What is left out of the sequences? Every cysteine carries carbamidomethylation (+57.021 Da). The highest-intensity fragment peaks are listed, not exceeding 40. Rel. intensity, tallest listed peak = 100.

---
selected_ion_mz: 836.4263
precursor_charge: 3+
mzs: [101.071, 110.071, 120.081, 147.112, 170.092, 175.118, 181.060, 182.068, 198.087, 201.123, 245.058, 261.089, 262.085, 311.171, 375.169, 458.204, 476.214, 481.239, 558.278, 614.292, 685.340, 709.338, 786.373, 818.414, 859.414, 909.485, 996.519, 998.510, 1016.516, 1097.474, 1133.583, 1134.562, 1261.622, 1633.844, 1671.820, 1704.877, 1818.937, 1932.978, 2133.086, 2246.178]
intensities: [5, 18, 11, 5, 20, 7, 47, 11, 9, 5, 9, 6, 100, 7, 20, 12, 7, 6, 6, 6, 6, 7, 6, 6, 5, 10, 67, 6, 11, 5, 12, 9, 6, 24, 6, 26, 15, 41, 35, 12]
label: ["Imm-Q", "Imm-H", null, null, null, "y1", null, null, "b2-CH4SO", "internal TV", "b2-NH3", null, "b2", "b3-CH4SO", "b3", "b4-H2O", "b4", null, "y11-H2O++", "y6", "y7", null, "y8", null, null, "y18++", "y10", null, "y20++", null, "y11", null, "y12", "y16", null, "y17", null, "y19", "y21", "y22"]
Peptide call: NM(+15.99)ITVDLAGTTLQHPITASHGASR
Probability: 0.99
Mods: oxidation on M2 | Precursor error: -1.1 ppm | Intensity explained: 74% | Bonds covered: 14 of 23 | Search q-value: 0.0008 | Measured neutral mass: 2506.257 Da

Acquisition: Proteolysis was carried out with trypsin. MS instrument: Q Exactive. Peaks come from MaxQuant's processed lists, in which most multiply charged fragments are given as 1+.